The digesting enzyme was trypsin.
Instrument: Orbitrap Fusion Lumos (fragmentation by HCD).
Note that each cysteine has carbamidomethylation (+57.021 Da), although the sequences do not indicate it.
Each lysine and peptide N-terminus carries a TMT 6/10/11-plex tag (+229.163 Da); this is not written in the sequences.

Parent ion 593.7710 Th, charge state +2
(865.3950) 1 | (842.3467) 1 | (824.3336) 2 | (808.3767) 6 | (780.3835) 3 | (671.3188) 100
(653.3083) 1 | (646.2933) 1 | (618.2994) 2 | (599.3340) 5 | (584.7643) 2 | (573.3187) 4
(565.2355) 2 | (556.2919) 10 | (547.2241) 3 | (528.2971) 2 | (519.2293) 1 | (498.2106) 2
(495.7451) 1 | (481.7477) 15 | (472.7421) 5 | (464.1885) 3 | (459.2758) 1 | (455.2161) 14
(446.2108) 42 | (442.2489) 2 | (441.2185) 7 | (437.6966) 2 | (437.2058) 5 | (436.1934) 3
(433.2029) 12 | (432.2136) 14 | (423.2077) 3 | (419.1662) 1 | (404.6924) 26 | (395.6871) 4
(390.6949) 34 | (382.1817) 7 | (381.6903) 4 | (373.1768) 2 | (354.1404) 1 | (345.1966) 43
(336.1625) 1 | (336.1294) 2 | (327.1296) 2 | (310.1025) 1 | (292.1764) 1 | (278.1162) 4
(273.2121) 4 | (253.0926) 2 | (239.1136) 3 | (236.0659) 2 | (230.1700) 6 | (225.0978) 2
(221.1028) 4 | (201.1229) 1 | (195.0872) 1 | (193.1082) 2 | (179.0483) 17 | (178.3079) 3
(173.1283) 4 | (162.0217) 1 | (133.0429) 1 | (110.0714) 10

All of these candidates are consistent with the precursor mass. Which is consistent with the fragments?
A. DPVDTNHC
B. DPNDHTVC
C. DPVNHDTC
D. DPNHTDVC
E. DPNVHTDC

B fits best. The b and y ions that match come to 4 for A, 10 for B, 4 for C, 7 for D and 5 for E.

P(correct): 0.99
Ion assignments:
immonium H	110.07
immonium C(cam)	133.04
int(TV-CO)	173.13
y1	179.05
int(TV)	201.12
int(HT-H2O)	221.10
int(DH-CO)	225.10
tag ion	230.17
int(HT)	239.11
int(DH)	253.09
y2	278.12
int(PND)	327.13
int(DHT-H2O)	336.13
b1	345.20
int(DHT)	354.14
b5-H2O^2	395.69
b5^2	404.69
b2	442.25
b6-H2O^2	446.21
b6^2	455.22
int(PNDH)	464.19
b7-H2O^2	495.75
y4-H2O	498.21
a3	528.30
b3	556.29
int(PNDHT)	565.24
precursor-H2O^2	584.76
b4-H2O	653.31
b4	671.32
a5	780.38
b5	808.38
y7-H2O	824.33
y7	842.35